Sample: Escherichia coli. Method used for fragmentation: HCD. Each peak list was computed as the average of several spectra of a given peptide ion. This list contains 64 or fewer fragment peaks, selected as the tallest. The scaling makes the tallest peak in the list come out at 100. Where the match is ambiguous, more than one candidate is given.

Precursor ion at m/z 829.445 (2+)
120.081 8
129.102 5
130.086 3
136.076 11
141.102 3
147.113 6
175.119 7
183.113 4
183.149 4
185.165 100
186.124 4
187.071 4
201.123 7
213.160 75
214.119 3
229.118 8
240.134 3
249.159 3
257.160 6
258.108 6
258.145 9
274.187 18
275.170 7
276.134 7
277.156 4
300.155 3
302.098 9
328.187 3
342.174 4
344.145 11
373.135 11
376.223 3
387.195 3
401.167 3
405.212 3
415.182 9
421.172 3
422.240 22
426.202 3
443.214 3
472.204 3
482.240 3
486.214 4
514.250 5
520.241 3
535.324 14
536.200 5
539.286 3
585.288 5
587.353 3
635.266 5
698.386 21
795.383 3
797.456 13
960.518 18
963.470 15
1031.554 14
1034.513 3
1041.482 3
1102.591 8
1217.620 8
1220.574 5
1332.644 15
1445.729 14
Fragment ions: 185.165 -> a2 | 213.160 -> b2 | 422.240 -> y3 | 1332.644 -> y11 | 1445.729 -> y12 | 535.324 -> y4 | 1031.554 -> y8 | 797.456 -> y6 | 344.145 -> internal IDD | 136.076 -> imm(Y) | 373.135 -> internal DDAA | 258.145 -> y2-NH3 | 415.182 -> internal IDDA | 302.098 -> internal DDA | 1217.620 -> y10 | 120.081 -> imm(F) | 229.118 -> internal ID | 1102.591 -> y9 | 275.170 -> y2 | 276.134 -> internal FQ | 201.123 -> internal ID-CO | 257.160 -> y2-H2O | 147.113 -> y1 | 258.108 -> internal DAA | 129.102 -> y1-H2O | 187.071 -> internal DA | 277.156 -> internal YL | 426.202 -> internal YVY | 405.212 -> y3-NH3 | 130.086 -> y1-NH3 | 421.172 -> internal DAAY | 376.223 -> internal VYL | 328.187 -> internal VID | 249.159 -> internal YL-CO | 443.214 -> internal VIDD | 539.286 -> internal YVYL
Best hit: IVIDDAAYVYLFQK
Assignment confidence: 99%
Runners-up: n/a
Mods: none
Formula: C80H120N16O22
Calculated monoisotopic mass: 1656.8763 Da
Share of listed intensity explained: 73%
Protein's organism: Escherichia coli